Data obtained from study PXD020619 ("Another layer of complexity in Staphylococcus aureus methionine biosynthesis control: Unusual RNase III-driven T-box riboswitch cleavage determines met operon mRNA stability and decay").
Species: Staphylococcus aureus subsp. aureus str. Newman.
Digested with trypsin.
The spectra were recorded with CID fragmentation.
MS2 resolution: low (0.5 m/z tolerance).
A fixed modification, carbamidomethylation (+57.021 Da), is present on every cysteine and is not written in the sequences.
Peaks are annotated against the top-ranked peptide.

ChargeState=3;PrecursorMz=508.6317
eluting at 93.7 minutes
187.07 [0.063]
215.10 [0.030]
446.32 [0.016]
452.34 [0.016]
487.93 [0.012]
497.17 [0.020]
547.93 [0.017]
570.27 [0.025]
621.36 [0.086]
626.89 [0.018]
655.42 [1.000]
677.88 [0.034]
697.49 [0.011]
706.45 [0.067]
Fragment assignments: 570.27 y9++; 655.42 y11++ +GI; 215.10 b2 +TI; 187.07 a2
Best candidate: TIGIDK(+8.01)INFYVPK(+8.01)
Assignment confidence: 40%
Other contenders: TLGIDK(+8.01)INFYVPK(+8.01) 40%
Neutral mass: 1522.873 Da